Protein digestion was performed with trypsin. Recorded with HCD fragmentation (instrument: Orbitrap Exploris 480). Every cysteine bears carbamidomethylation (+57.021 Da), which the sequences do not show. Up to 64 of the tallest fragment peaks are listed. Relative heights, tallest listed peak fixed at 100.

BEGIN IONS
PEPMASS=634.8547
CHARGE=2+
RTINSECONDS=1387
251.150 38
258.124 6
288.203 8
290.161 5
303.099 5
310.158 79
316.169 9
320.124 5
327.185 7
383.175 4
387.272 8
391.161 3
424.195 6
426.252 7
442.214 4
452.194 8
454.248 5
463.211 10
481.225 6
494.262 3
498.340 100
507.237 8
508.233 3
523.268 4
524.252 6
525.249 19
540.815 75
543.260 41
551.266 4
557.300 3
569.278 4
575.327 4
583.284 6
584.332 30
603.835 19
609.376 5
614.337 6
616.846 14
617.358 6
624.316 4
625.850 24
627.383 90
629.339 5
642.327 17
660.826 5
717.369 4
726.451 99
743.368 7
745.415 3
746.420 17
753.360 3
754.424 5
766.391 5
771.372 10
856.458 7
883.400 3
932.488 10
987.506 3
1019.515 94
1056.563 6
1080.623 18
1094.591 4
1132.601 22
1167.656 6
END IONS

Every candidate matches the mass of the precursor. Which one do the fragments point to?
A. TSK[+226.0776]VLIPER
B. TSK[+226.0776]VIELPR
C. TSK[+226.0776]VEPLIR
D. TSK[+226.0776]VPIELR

Answer C: TSK[+226.0776]VEPLIR.

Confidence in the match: probable
Fragment matches:
288.203	y2
426.252	K[+226.0776]V-CO internal
442.214	SK[+226.0776] internal
454.248	K[+226.0776]V internal
498.340	y4
525.249	b3-H2O
540.815	y7²⁺
543.260	b3
575.327	y8-H2O²⁺
584.332	y8²⁺
609.376	y5-H2O
614.337	a4
624.316	b4-H2O
625.850	precursor-H2O²⁺
627.383	y5
642.327	b4
726.451	y6
753.360	b5-H2O
771.372	b5
1080.623	y7
1094.591	b8
1167.656	y8